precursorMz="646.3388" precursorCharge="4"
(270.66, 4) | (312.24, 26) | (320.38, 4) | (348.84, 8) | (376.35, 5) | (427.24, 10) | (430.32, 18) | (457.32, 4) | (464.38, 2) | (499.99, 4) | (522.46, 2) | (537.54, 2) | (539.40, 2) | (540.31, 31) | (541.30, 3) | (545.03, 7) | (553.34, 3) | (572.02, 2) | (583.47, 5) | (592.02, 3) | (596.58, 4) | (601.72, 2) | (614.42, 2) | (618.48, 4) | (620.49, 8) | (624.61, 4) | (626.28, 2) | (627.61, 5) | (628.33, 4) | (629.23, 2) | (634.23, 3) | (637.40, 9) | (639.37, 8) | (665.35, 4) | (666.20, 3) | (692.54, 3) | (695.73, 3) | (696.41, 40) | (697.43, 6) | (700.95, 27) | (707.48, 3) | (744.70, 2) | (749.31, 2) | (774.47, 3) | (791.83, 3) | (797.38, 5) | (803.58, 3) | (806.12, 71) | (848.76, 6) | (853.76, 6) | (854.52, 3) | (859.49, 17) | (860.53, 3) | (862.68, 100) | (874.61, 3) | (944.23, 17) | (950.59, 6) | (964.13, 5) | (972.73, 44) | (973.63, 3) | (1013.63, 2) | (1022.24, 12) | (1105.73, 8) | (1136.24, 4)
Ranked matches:
1. (tmt)-NLYSQDNQHAPLLYGVLDHR (firm, 99%)
Modified residues: a TMT 6/10/11-plex tag on the N-terminus
Backbone bonds with an ion: 14 of 19
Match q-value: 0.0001
Order not shown by the fragments: N1-L2, N7-H9, P11-L12, H19-R20
Explained peaks: 312.24 y2 +HR; 427.24 y3 +D; 540.31 y4 +L; 639.37 y5 +V; 696.41 y6 +G; 859.49 y7 +Y; 430.32 y7++; 592.02 y10++ +PLL; 874.61 y15++; 457.32 b2 +(tmt)-NL; 620.49 b3 +Y; 707.48 b4 +S; 950.59 b6 +QD; 665.35 b9++ +NQH; 700.95 b10++ +A; 806.12 b12++ +PL; 862.68 b13++ +L; 944.23 b14++ +Y; 972.73 b15++ +G; 1022.24 b16++ +V; 1136.24 b18++ +LD; 541.30 y4 isotope; 697.43 y6 isotope; 860.53 y7 isotope

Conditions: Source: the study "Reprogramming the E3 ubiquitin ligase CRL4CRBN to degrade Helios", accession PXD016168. Sample from Homo sapiens. Experimental condition: run type: fraction series; strain: Jurkat; material: cells; health: T-cell acute lymphoblastic leukemia cell line; time: 4 hours; tmt channels: vehicle (DMSO) x3, ALV1 1 µM, ALV2 1 µM; fraction: 19. The enzyme used for digestion was trypsin. Fragmentation was carried out by CID, with Orbitrap Fusion Lumos as the instrument. The fragment scans are low resolution (about ±0.5 m/z).